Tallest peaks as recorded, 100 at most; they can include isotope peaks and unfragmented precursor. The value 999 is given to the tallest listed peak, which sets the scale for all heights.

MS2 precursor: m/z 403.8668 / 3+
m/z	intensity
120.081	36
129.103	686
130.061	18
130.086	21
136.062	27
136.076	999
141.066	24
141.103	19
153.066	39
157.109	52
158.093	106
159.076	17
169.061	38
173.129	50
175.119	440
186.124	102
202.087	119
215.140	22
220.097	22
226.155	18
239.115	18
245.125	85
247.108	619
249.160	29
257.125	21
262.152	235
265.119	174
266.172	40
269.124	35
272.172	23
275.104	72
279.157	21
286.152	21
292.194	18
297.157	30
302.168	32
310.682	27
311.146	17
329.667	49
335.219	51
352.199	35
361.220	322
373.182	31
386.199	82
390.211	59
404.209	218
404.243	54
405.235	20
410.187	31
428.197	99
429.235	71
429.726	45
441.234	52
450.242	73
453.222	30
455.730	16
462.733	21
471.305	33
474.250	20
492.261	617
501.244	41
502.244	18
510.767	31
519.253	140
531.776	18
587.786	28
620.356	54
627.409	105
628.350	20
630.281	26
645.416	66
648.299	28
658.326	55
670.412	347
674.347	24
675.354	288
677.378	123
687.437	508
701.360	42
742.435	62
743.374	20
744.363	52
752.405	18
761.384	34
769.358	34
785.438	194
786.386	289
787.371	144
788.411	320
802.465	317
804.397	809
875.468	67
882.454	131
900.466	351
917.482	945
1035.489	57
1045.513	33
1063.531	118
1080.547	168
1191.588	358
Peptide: EYIEREQSR, 0.99
Modified residues: none | Elemental formula: C50H80N16O19 | Precursor error: +0.0 ppm | Explained intensity: 41% | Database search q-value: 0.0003 | Protein: Centriolar coiled-coil protein of 110 kDa (CCP110, O43303) | Protein's organism: Homo sapiens | Neutral mass: 1208.579 Da | Residues the ladder does not order: none
Peaks accounted for:
ion	m/z
y1	175.119
y2	262.152
y3	390.211
y4	519.253
y5	675.354
y6	804.397
y7	917.482
y8	1080.547
y1-H2O	157.109
y1-NH3	158.093
y2-NH3	245.125
y3-NH3	373.182
y4-H2O	501.244
y5-NH3	658.326
y5-NH3++	329.667
y6-H2O	786.386
y6-NH3	787.371
y7-H2O++	450.242
y8-H2O++	531.776
b2-H2O	275.104
a2	265.119
internal ER	286.152
imm(Y)	136.076
y4-H2O isotope	502.244

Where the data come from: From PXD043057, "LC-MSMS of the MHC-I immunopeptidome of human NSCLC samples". The sample under study is from Homo sapiens. The sample: material: lung tumor tissue; clinical group: non-small cell lung carcinoma; extract: MHC class I immunoprecipitation (W6/32), eluted peptides. The peptides were analyzed without enzymatic digestion. Instrument used: orbitrap.